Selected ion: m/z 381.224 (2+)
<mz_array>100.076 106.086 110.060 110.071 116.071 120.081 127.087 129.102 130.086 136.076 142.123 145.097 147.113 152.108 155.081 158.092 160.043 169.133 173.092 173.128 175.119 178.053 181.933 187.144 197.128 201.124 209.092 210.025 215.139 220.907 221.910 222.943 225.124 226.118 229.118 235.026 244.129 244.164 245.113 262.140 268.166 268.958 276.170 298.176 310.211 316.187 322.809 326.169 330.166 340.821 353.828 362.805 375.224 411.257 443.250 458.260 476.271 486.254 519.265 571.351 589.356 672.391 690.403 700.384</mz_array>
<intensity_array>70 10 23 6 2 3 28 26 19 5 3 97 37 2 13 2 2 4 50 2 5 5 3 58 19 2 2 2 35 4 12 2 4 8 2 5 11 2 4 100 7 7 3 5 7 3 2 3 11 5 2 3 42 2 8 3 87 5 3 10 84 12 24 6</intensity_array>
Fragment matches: 147.11 is y1 +K, 262.14 is y2 +D, 375.22 is y3 +I, 476.27 is y4 +T, 589.36 is y5 +L, 690.40 is y6 +T, 173.09 is b2 +AT, 129.10 is y1-H2O, 130.09 is y1-NH3, 244.13 is y2-H2O, 245.11 is y2-NH3, 458.26 is y4-H2O, 672.39 is y6-H2O, 155.08 is b2-H2O, 268.17 is b3-H2O, 145.10 is a2, 187.14 is int(TL-CO), 197.13 is int(TL-H2O), 201.12 is int(ID-CO), 215.14 is int(TL), 229.12 is int(ID), 298.18 is int(TLT-H2O), 316.19 is int(TLT), 330.17 is int(TID), 443.25 is int(LTID)
What it could be:
  ATLTIDK - 0.99
Modifications: none; Chemical formula: C33H60N8O12; Matched intensity: 74%; Cleavages seen: 6 of 6; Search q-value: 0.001; Taxon: Homo sapiens; Neutral mass: 760.433 Da; Residues the ladder does not order: none

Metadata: The proteins had been digested by trypsin. Acquired on Orbitrap Fusion. Charge deconvolution was applied to those fragments whose charge was readable.